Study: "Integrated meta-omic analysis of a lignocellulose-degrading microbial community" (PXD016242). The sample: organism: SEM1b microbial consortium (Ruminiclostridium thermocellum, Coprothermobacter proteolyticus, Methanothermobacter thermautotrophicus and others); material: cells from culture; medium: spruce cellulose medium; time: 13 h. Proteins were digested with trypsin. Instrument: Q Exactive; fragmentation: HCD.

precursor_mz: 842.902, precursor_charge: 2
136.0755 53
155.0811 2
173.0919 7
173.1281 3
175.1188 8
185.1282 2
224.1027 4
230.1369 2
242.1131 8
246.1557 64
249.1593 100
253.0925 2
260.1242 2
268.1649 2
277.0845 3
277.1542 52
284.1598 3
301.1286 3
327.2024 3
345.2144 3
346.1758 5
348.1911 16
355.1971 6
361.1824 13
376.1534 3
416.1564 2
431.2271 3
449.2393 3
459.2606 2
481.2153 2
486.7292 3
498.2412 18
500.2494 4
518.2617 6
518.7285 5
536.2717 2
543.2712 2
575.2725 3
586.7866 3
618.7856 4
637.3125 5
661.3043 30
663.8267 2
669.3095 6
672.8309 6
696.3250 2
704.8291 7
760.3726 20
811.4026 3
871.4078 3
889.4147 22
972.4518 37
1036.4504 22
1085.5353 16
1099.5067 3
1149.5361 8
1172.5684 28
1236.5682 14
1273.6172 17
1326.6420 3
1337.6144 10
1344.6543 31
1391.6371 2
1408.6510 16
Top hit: YIATSIM[Oxidation]EVYHDAR, very strong
Modifications: oxidation on M7; Formula: C74H113N19O24S; Share of listed intensity explained: 93%; Cleavages seen: 12 of 13; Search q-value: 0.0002; Measured neutral mass: 1683.789 Da; Order not shown by the fragments: Y1-I2
Fragment matches: 136.08 is imm. Y, 155.08 is internal AT-H2O, 173.09 is internal AT, 175.12 is y1, 185.13 is internal IA, 242.11 is internal ATS-H2O, 246.16 is y2, 249.16 is a2, 253.09 is internal HD, 260.12 is internal ATS, 277.08 is internal M[Oxidation]E, 277.15 is b2, 301.13 is internal YH, 348.19 is b3, 361.18 is y3, 376.15 is internal M[Oxidation]EV, 416.16 is internal YHD, 431.23 is b4-H2O, 449.24 is b4, 481.22 is y4-NH3, 486.73 is y8-CH4SO^2+, 498.24 is y4, 518.26 is b5-H2O, 518.73 is y8^2+, 536.27 is b5, 543.27 is y9-CH4SO^2+, 575.27 is y9^2+, 586.79 is y10-CH4SO^2+, 618.79 is y10^2+, 637.31 is y11-CH4SO^2+, 661.30 is y5, 669.31 is y11^2+, 672.83 is y12-CH4SO^2+, 704.83 is y12^2+, 760.37 is y6, 871.41 is y7-H2O, 889.41 is y7, 972.45 is y8-CH4SO, 1036.45 is y8, 1085.54 is y9-CH4SO, 1149.54 is y9, 1172.57 is y10-CH4SO, 1236.57 is y10, 1273.62 is y11-CH4SO, 1337.61 is y11, 1344.65 is y12-CH4SO, 1408.65 is y12